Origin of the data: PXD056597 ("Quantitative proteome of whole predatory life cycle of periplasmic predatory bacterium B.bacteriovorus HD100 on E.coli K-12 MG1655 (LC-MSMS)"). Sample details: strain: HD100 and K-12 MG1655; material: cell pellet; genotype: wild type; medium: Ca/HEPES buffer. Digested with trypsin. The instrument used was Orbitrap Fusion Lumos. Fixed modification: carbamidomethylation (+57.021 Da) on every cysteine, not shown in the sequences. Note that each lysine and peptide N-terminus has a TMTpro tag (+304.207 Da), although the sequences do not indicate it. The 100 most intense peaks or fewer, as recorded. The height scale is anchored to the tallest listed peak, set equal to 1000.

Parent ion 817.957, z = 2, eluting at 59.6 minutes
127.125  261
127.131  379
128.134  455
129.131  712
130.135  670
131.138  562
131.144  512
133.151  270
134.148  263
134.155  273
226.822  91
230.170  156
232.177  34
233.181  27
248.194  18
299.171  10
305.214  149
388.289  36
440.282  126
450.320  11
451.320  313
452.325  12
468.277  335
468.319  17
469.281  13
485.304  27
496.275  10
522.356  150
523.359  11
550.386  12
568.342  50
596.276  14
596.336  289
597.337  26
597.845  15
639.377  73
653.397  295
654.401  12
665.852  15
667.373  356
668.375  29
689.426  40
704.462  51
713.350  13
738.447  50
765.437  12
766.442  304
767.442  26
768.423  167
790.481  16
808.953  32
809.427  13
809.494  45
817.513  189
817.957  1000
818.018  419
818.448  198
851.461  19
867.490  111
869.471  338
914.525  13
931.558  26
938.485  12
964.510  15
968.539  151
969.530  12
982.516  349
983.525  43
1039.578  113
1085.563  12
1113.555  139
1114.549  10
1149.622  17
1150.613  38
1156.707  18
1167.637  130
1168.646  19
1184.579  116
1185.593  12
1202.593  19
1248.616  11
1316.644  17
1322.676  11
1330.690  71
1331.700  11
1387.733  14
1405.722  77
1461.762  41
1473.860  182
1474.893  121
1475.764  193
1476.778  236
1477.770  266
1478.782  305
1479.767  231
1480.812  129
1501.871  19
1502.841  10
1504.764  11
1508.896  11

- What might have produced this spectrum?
  #1 YQAVTDMAK: 99%

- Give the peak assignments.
  817.957 → parent^2
129.131 → reporter ion
130.135 → reporter ion
131.138 → reporter ion
131.144 → reporter ion
128.134 → reporter ion
127.131 → reporter ion
667.373 → b3
982.516 → b6
869.471 → y5
468.277 → b1
451.320 → y1
766.442 → b4
653.397 → y3
596.336 → b2
134.155 → reporter ion
133.151 → reporter ion
134.148 → reporter ion
127.125 → reporter ion
768.423 → y4
968.539 → y6
522.356 → y2
305.214 → whole tag
1113.555 → b7
1167.637 → y8
440.282 → a1
1039.578 → y7
867.490 → b5
639.377 → a3
738.447 → a4
568.342 → a2
983.525 → b6 isotope
1150.613 → y8-17
808.953 → parent-18^2
668.375 → b3 isotope
597.337 → b2 isotope
767.442 → b4 isotope
851.461 → y5-18
1168.646 → y8 isotope
1149.622 → y8-18
964.510 → b6-18
469.281 → b1 isotope
452.325 → y1 isotope
1085.563 → a7
654.401 → y3 isotope
523.359 → y2 isotope
299.171 → int. QAV
1114.549 → b7 isotope

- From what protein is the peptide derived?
  S1 motif domain-containing protein (Bd0954, Q6MPA5), residues 572 to 580.

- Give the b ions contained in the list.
  b1, b2, b3, b4, b5, b6 and b7.

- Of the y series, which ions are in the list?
  y1, y2, y3, y4, y5, y6, y7 and y8.

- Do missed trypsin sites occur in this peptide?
  It has none.